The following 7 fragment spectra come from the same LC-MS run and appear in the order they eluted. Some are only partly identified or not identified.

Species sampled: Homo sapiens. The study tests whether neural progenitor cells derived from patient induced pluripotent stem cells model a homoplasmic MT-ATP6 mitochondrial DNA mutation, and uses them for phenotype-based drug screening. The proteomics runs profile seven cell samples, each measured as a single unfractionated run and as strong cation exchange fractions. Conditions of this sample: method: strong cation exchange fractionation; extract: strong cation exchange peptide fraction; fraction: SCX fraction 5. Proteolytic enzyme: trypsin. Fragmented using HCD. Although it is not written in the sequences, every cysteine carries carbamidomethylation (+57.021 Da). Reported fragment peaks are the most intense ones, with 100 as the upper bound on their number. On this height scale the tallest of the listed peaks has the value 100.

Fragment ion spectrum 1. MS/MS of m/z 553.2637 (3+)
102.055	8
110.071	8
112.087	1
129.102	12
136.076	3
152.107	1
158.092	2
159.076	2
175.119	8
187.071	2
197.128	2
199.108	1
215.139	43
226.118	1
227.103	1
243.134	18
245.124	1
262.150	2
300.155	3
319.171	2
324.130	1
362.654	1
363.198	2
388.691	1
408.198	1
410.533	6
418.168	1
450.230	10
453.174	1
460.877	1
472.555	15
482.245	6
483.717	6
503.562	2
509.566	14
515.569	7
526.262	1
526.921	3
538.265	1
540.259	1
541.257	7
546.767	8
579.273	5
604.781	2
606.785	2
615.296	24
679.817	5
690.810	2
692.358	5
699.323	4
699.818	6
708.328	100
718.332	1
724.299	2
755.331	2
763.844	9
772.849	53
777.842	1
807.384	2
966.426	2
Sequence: LEGEHERDLESTSR
Confidence: 99%
Other contenders: none
Mods: none
Chemical formula: C66H108N22O28
Fragment assignments:
708.33 → y12++
772.85 → y13++
215.14 → a2+
615.30 → y10++
243.13 → b2+
472.56 → y12+++
450.23 → y4+
763.84 → y13-H2O++
546.77 → y9++
110.07 → imm. H
102.06 → imm. E
175.12 → y1+
515.57 → y13+++
699.82 → y12-NH3++
482.25 → y8++
483.72 → b8++
579.27 → y5+
692.36 → y6+
679.82 → y11++
699.32 → y12-H2O++
300.16 → b3+
604.78 → b10++
807.38 → y7+
966.43 → b8+
606.79 → y10-NH3++
158.09 → y1-NH3+
187.07 → EG internal
363.20 → y3+
159.08 → EG-CO internal
262.15 → y2+
112.09 → imm. R-NH3
540.26 → b9++
453.17 → EGEH internal
245.12 → y2-NH3+
324.13 → GEH internal

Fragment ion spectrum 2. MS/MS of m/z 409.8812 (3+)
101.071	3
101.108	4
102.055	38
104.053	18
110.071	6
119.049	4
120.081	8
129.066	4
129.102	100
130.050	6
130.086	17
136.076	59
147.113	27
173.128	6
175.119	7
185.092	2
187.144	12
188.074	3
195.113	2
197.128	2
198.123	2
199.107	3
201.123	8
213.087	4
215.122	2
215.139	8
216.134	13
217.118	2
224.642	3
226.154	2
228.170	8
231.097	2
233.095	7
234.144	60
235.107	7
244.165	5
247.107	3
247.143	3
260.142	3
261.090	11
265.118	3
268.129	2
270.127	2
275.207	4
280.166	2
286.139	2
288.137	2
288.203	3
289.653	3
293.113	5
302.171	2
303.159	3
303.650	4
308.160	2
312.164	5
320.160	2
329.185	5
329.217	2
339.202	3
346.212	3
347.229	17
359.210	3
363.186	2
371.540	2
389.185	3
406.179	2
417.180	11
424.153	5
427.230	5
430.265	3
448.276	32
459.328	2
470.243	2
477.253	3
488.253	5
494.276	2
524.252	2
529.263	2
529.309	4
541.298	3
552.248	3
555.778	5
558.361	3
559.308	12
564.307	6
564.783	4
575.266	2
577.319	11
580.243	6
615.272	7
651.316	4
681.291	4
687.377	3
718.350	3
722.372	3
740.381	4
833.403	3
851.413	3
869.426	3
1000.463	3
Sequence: VKMEYETLSK
Confidence: 99%
Other contenders: none
Mods: none
Chemical formula: C54H90N12O18S
Fragment assignments:
129.10 → y1-H2O+
234.14 → y2+
136.08 → imm. Y
102.06 → imm. E
448.28 → y4+
147.11 → y1+
104.05 → imm. M
130.09 → y1-NH3+
347.23 → y3+
216.13 → y2-H2O+
187.14 → TL-CO internal
559.31 → y5-H2O+
577.32 → y5+
261.09 → ME internal
215.14 → TL internal
201.12 → LS internal
228.17 → b2+
233.10 → ME-CO internal
173.13 → LS-CO internal
293.11 → EY internal
488.25 → b4+
424.15 → MEY internal
555.78 → y9-H2O++
740.38 → y6+
564.78 → y9++
101.11 → imm. K
213.09 → ET-H2O internal
651.32 → b5+
389.19 → KME internal
260.14 → KM internal
359.21 → b3+
552.25 → KMEY internal
430.27 → y4-H2O+
1000.46 → y8+
869.43 → y7+
851.41 → y7-H2O+
722.37 → y6-H2O+
265.12 → EY-CO internal
224.64 → y4++
470.24 → b4-H2O+
197.13 → TL-H2O internal
302.17 → TLS internal
217.12 → y2-NH3+
329.22 → y3-H2O+
231.10 → ET internal

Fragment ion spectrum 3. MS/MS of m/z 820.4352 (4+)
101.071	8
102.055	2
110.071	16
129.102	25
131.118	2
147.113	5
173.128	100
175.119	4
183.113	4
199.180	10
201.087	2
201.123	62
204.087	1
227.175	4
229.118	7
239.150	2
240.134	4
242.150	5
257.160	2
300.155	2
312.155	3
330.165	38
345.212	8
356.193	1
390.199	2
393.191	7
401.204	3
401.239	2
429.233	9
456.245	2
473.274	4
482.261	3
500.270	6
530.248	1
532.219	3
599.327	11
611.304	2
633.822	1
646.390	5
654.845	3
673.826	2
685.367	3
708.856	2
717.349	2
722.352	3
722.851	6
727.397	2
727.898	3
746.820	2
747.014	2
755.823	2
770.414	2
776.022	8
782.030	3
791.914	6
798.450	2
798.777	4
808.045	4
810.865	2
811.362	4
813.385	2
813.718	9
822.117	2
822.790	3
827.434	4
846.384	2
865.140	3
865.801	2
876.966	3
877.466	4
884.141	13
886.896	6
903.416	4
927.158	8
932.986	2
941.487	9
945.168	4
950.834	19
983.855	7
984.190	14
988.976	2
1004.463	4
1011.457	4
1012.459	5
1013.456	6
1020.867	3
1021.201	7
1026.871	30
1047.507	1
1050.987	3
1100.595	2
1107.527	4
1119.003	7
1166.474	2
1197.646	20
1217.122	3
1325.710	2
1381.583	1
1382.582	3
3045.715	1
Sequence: TVEVAEGEAVRTPQSVTAKQPPEIDKKNEK
Confidence: 99%
Other contenders: none
Mods: none
Chemical formula: C140H236N40O50
Fragment assignments:
173.13 → a2+
201.12 → b2+
330.17 → b3+
1026.87 → y28+++
129.10 → y1-H2O+
1197.65 → y10+
950.83 → y26+++
984.19 → y27+++ M+1
884.14 → y24+++
599.33 → y10++
429.23 → b4+
927.16 → y25+++
101.07 → imm. Q
229.12 → VE internal
983.86 → y27+++
500.27 → b5+
646.39 → y5+
147.11 → y1+
183.11 → b2-H2O+
482.26 → b5-H2O+
865.14 → y23+++
654.85 → y11-NH3++
312.16 → b3-H2O+
798.45 → y21+++
102.06 → imm. E
727.40 → y12++
1100.60 → y9+
390.20 → y3+
1325.71 → y11+
611.30 → b6-H2O+
822.12 → y22+++
401.24 → a4+
201.09 → AE internal
300.16 → EVA internal
257.16 → KQ internal

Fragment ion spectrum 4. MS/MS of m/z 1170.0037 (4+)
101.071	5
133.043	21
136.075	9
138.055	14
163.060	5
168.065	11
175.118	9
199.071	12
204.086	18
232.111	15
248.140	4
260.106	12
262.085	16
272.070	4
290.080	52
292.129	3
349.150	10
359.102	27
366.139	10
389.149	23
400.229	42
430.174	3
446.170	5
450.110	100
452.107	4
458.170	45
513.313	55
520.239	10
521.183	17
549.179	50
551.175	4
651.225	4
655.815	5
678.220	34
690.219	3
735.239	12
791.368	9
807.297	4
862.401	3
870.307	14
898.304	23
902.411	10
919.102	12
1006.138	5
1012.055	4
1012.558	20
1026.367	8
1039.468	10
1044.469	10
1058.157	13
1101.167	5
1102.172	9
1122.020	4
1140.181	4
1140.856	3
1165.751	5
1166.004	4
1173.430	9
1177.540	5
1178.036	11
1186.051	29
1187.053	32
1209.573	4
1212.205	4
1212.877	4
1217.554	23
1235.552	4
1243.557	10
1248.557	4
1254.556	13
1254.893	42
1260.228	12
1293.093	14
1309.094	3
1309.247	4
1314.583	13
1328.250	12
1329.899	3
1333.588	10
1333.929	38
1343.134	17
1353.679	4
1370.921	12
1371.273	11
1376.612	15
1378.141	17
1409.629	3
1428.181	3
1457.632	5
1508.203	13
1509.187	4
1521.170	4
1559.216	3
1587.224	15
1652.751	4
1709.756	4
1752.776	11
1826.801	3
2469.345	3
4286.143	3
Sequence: CECVEGYQFSDEGTCVAVVDQRPIN(+0.98)YCETGLHNCDIPQR
Confidence: 45%
Other contenders: CECVEGYQFSDEGTCVAVVDQRPINYCETGLHNCDIPQR via the M+1 peak, probability 40%; CECVEGYQFSDEGTCVAVVDQ(+0.98)RPINYCETGLHNCDIPQR, probability 15%
Fragment assignments for the first candidate:
450.11 → b3+
513.31 → y4+
290.08 → b2+
549.18 → b4+
400.23 → y3+
1333.93 → y34+++
678.22 → b5+
389.15 → ECV internal
898.30 → b7+
133.04 → a1+
521.18 → a4+
1343.13 → y22++
262.09 → a2+
1587.22 → y27++
232.11 → CV-CO internal
870.31 → a7+
1508.20 → y25++
735.24 → b6+
260.11 → CV internal
1752.78 → y30++
1178.04 → y19-NH3++
902.41 → y7+
520.24 → y8++
1039.47 → y8+
1044.47 → y17++
349.15 → GYQ internal
791.37 → y19+++
1173.43 → b9+
136.08 → imm. Y
175.12 → y1+
1026.37 → b8+
1165.75 → precursor-NH3++++
655.82 → y11++
101.07 → imm. Q
446.17 → CVEG internal
1177.54 → y19-H2O++
1166.00 → precursor-NH3++++ M+1
1235.55 → y20-NH3++
1209.57 → y10+
272.07 → b2-H2O+
1428.18 → y24++
292.13 → YQ internal

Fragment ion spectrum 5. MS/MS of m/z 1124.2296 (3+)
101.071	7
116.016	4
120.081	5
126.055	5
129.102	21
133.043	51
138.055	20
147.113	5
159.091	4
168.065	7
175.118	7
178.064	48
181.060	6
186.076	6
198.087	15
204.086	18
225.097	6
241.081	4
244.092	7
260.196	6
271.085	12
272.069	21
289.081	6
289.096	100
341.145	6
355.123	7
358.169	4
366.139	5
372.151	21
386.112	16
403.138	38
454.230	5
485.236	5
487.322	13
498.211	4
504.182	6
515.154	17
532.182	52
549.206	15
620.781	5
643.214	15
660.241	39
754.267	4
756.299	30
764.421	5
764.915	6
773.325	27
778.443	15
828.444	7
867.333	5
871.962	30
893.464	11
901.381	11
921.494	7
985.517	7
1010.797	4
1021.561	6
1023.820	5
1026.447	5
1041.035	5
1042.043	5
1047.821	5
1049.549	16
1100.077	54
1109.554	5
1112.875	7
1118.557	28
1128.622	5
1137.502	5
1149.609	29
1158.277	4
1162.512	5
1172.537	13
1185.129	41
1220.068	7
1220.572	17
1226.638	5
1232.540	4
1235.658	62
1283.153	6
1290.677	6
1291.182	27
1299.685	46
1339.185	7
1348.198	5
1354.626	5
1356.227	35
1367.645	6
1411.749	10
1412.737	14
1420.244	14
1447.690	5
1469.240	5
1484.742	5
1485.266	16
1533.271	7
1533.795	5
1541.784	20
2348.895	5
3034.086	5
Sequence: CQNEQLQTAVTQQVSQIQQHKDQYNLLK
Confidence: 99%
Other contenders: none
Mods: only the fixed ones
Chemical formula: C142H232N44O49S
Fragment assignments:
289.10 → b2+
1235.66 → y21++
1100.08 → y18++
532.18 → b4+
133.04 → a1+
1299.69 → y22++
1185.13 → y20++
660.24 → b5+
403.14 → b3+
1356.23 → y23++
871.96 → y14++
756.30 → b6-NH3+
1149.61 → y19++
1118.56 → precursor-NH3+++
1291.18 → y22-NH3++
773.33 → b6+
272.07 → b2-NH3+
129.10 → y1-H2O+
372.15 → QNE internal
1541.78 → y26++
515.15 → b4-NH3+
386.11 → b3-NH3+
1049.55 → y17++
643.21 → b5-NH3+
778.44 → y6+
1420.24 → y24++
487.32 → y4+
1172.54 → b10+
271.09 → b2-H2O+
901.38 → b7+
893.46 → y7+
1411.75 → y24-NH3++
244.09 → NE internal
101.07 → imm. Q
985.52 → y16++
828.44 → y13++
1533.27 → y26-NH3++
921.49 → y15++
260.20 → y2+
1021.56 → y8+
1290.68 → y22-H2O++
504.18 → a4+
1226.64 → y21-H2O++
1041.04 → y17-NH3++
147.11 → y1+
764.42 → y12++
485.24 → NEQL internal
358.17 → TQQ internal

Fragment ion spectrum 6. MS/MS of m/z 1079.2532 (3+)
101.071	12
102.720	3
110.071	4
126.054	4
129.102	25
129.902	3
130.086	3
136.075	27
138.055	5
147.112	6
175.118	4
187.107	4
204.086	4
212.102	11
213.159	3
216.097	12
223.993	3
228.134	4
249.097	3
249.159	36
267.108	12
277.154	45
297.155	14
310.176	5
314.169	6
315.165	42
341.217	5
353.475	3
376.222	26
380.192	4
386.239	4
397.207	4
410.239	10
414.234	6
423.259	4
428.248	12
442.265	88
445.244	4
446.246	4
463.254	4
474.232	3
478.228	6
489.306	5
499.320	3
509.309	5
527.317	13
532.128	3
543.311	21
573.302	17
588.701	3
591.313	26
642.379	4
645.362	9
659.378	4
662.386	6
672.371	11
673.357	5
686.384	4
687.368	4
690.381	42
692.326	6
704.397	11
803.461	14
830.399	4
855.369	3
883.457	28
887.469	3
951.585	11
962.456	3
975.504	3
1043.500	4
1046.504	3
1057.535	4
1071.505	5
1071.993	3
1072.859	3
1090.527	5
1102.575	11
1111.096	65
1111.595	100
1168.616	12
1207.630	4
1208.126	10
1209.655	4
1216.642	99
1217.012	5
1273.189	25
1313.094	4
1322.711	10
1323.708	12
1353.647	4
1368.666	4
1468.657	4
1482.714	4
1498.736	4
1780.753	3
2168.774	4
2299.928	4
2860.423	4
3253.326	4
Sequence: YIVSQVLPNPPQAVNNYKEEPVIVTPPTK via the M+1 peak
Confidence: 90%
Other contenders: none
Mods: none
Chemical formula: C149H236N36O44
Fragment assignments:
1111.60 → y20++ M+1
1216.64 → y22++
442.27 → y4+
1111.10 → y20++
277.15 → b2+
315.17 → VSQ internal
690.38 → b6+
249.16 → a2+
136.08 → imm. Y
591.31 → b5+
376.22 → b3+
1273.19 → y23++
129.10 → y1-H2O+
543.31 → y5+
573.30 → b5-H2O+
803.46 → b7+
297.16 → PQA internal
216.10 → SQ internal
428.25 → IVSQ internal
101.07 → imm. Q
951.59 → y9+
672.37 → b6-H2O+
1102.58 → y20-NH3++
212.10 → PN internal
1208.13 → y22-NH3++
1322.71 → y24++
662.39 → a6+
414.23 → VSQV internal
147.11 → y1+
341.22 → QVL internal
673.36 → b6-NH3+
187.11 → VS internal
463.25 → b4+
397.21 → TPPT internal
1207.63 → y22-H2O++
228.13 → QV internal
642.38 → y6+
445.24 → b4-H2O+
213.16 → IV internal
130.09 → y1-NH3+

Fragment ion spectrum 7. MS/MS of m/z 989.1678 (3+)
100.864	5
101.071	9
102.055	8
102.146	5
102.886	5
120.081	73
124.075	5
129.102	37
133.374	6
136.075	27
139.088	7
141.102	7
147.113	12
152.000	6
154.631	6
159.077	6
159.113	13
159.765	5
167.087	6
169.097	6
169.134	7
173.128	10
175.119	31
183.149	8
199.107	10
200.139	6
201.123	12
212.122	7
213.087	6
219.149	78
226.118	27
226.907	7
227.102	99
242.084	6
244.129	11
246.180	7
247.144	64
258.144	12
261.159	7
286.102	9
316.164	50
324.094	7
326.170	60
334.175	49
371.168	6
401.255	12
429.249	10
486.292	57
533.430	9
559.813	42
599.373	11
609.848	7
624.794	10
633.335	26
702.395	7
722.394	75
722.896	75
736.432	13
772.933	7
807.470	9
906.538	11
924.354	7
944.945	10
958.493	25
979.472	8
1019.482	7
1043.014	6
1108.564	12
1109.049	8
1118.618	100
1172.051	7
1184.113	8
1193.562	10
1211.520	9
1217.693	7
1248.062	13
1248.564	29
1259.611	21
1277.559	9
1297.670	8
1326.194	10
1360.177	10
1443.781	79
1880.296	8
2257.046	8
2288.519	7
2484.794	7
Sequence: VFSISSQNQQESSVPEVPDVAHLPLEK via the M+1 peak
Confidence: 85%
Other contenders: none
Mods: none
Chemical formula: C130H206N34O45
Fragment assignments:
1118.62 → y10+
227.10 → PE internal
1443.78 → y13+
219.15 → a2+
722.90 → y13++ M+1
722.39 → y13++
120.08 → imm. F
247.14 → b2+
326.17 → VPE internal
486.29 → y4+
316.16 → b3-H2O+
334.18 → b3+
559.81 → y10++
129.10 → y1-H2O+
633.34 → PDVAHL internal
1259.61 → y23++
736.43 → y6+
1108.56 → y20++
147.11 → y1+
201.12 → SI internal
258.14 → y2-H2O+
599.37 → y5+
906.54 → y8+
199.11 → PE-CO internal
173.13 → SI-CO internal
429.25 → b4-H2O+
807.47 → y7+
101.07 → imm. Q
102.06 → imm. E
1217.69 → y11+
213.09 → PD internal
371.17 → QNQ internal